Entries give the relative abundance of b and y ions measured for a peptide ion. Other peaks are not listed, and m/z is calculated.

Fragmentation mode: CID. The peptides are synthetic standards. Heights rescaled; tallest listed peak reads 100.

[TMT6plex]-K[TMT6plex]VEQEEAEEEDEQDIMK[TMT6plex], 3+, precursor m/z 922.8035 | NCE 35
mz 343.752 | abundance 2 | label b2++; mz 376.276 | abundance 20 | label y1; mz 408.273 | abundance 5 | label b3++; mz 472.302 | abundance 5 | label b4++
mz 507.316 | abundance 39 | label y2; mz 536.824 | abundance 14 | label b5++; mz 587.428 | abundance 11 | label b1; mz 601.345 | abundance 20 | label b6++
mz 618.803 | abundance 1 | label y8++; mz 620.400 | abundance 33 | label y3; mz 636.864 | abundance 24 | label b7++; mz 686.497 | abundance 3 | label b2
mz 701.385 | abundance 31 | label b8++; mz 735.427 | abundance 33 | label y4; mz 747.845 | abundance 1 | label y10++; mz 765.906 | abundance 57 | label b9++
mz 815.539 | abundance 5 | label b3; mz 830.428 | abundance 32 | label b10++; mz 847.885 | abundance 4 | label y12++; mz 863.486 | abundance 20 | label y5
mz 887.941 | abundance 51 | label b11++; mz 943.598 | abundance 6 | label b4; mz 952.462 | abundance 21 | label b12++; mz 992.528 | abundance 21 | label y6
mz 1016.492 | abundance 32 | label b13++; mz 1072.640 | abundance 5 | label b5; mz 1074.005 | abundance 100 | label b14++; mz 1090.491 | abundance 3 | label y16++
mz 1107.555 | abundance 21 | label y7; mz 1130.547 | abundance 32 | label b15++; mz 1196.067 | abundance 27 | label b16++; mz 1201.683 | abundance 7 | label b6
mz 1236.598 | abundance 14 | label y8; mz 1272.720 | abundance 5 | label b7; mz 1365.641 | abundance 8 | label y9; mz 1401.763 | abundance 6 | label b8
mz 1494.683 | abundance 4 | label y10; mz 1530.805 | abundance 3 | label b9; mz 1565.720 | abundance 3 | label y11; mz 1659.848 | abundance 1 | label b10
mz 1694.763 | abundance 1 | label y12; mz 1774.875 | abundance 1 | label b11; mz 1903.917 | abundance 2 | label b12

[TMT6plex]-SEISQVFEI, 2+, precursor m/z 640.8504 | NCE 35
mz 261.145 | abundance 11 | label y2; mz 408.213 | abundance 29 | label y3; mz 507.281 | abundance 11 | label y4; mz 559.329 | abundance 23 | label b3
mz 722.372 | abundance 9 | label y6; mz 774.419 | abundance 26 | label b5; mz 873.488 | abundance 100 | label b6; mz 1020.556 | abundance 49 | label b7
mz 1149.599 | abundance 9 | label b8

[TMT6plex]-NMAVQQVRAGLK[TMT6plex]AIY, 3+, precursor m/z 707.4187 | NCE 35
mz 344.213 | abundance 33 | label b1; mz 447.287 | abundance 17 | label y6++; mz 475.254 | abundance 33 | label b2; mz 546.291 | abundance 67 | label b3
mz 560.856 | abundance 10 | label y8++; mz 578.827 | abundance 57 | label b8++; mz 610.390 | abundance 43 | label y9++; mz 614.345 | abundance 10 | label b9++
mz 642.856 | abundance 17 | label b10++; mz 645.359 | abundance 83 | label b4; mz 674.419 | abundance 20 | label y10++; mz 699.398 | abundance 13 | label b11++
mz 723.460 | abundance 23 | label y4; mz 738.448 | abundance 37 | label y11++; mz 773.418 | abundance 47 | label b5; mz 787.983 | abundance 60 | label y12++
mz 823.501 | abundance 83 | label y13++; mz 836.544 | abundance 47 | label y5; mz 878.027 | abundance 23 | label b12++; mz 889.021 | abundance 100 | label y14++
mz 893.566 | abundance 100 | label y6; mz 901.476 | abundance 50 | label b6; mz 913.545 | abundance 10 | label b13++; mz 964.603 | abundance 70 | label y7
mz 1000.545 | abundance 20 | label b7; mz 1120.704 | abundance 3 | label y8; mz 1156.646 | abundance 3 | label b8; mz 1397.788 | abundance 3 | label b11

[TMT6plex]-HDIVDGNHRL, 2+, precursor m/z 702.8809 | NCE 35
mz 288.203 | abundance 1 | label y2; mz 367.229 | abundance 8 | label b1; mz 405.714 | abundance 1 | label y7++; mz 425.262 | abundance 3 | label y3
mz 482.256 | abundance 41 | label b2; mz 519.770 | abundance 1 | label y9++; mz 539.305 | abundance 2 | label y4; mz 559.283 | abundance 2 | label b8++
mz 595.340 | abundance 13 | label b3; mz 596.326 | abundance 100 | label y5; mz 637.334 | abundance 35 | label b9++; mz 711.353 | abundance 5 | label y6
mz 809.435 | abundance 97 | label b5; mz 810.422 | abundance 40 | label y7; mz 866.457 | abundance 1 | label b6; mz 923.506 | abundance 35 | label y8
mz 980.500 | abundance 5 | label b7; mz 1038.533 | abundance 13 | label y9; mz 1117.559 | abundance 3 | label b8